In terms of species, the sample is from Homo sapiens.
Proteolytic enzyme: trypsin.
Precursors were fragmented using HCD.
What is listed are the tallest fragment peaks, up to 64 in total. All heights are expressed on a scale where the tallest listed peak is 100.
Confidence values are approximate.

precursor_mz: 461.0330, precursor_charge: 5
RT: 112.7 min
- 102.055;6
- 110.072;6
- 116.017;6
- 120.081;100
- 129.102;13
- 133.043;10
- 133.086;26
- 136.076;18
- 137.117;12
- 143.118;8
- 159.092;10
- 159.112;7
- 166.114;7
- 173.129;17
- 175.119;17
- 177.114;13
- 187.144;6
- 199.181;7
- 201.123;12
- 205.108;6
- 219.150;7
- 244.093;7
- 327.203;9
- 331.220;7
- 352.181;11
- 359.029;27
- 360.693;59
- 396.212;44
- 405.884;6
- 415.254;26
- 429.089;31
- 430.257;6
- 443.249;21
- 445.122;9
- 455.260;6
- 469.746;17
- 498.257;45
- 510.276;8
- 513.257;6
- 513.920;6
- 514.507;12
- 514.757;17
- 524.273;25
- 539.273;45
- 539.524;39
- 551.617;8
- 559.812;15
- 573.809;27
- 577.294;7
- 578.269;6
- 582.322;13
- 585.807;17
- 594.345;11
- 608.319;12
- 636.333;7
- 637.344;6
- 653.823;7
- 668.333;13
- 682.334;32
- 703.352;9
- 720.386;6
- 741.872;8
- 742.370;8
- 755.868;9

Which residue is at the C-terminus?
R = arginine.

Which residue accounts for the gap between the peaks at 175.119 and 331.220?
Here the gap is 156.101, a match for arginine (R) with its residue mass of 156.101.

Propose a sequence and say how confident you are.
FVRDMIREVC(cam)GFAPYERR (very strong, 99%)

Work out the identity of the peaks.
| m/z | ion |
|---|---|
| 120.081 | imm. F |
| 360.693 | y5^2 |
| 498.257 | y8^2 |
| 396.212 | y6^2 |
| 682.334 | b11^2 |
| 573.809 | b9^2 |
| 524.273 | b8^2 |
| 136.076 | imm. Y |
| 175.119 | y1 |
| 469.746 | y7^2 |
| 352.181 | y5-NH3^2 |
| 133.043 | imm. C(cam) |
| 703.352 | y5-NH3 |
| 755.868 | b12^2 |
| 551.617 | y13^3 |
| 219.150 | a2 |
| 166.114 | y2^2 |
| 653.823 | b10^2 |
| 331.220 | y2 |
| 102.055 | imm. E |
| 513.920 | y12^3 |
| 720.386 | y5 |
| 578.269 | y9^2 |

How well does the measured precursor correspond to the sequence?
The deviation from the calculated m/z of 461.0334 is -0.9 ppm.

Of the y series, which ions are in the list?
y1, y2, y5, y6, y7, y8, y9, y12 and y13.